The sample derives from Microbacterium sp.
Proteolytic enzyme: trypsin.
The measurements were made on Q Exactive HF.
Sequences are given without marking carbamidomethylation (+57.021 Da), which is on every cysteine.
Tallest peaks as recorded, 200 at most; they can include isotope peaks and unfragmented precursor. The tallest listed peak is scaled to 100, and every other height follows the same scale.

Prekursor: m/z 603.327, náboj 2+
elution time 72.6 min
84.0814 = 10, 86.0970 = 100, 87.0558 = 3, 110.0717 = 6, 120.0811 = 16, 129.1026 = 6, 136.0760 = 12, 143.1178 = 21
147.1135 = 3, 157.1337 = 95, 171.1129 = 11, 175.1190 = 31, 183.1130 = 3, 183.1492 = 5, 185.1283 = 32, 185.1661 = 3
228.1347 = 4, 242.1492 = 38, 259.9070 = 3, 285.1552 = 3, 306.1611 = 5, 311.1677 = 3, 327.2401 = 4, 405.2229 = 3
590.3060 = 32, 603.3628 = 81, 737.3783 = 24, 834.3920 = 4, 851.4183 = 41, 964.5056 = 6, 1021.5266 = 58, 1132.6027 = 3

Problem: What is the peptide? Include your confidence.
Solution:
1. AIGLNFGQVMR [99%]

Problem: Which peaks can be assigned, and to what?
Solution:
86.10 immonium L/I
87.06 immonium N
120.08 immonium F
143.12 int IG-CO
157.13 a2
171.11 int IG
175.12 y1
185.13 b2
228.13 int LN
242.15 b3
285.16 int GLN
306.16 y2
405.22 y3
590.31 y5
737.38 y6
834.39 y7-NH3
851.42 y7
964.51 y8
1021.53 y9

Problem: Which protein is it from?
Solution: Amino acid ABC transporter permease (NMQ05_06640, A0ACD4B9R8, Microbacterium maritypicum), residues 121 to 131 (other genes whose proteins hold it: 2).

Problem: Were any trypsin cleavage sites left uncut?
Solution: None were missed.

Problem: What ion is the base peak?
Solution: You are looking at immonium L/I at m/z 86.0970, which corresponds to the immonium ion of leucine or isoleucine.

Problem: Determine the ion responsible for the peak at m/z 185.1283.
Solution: mz=185.1283; ion=b2; description=the first 2 residues (AI), charge 1+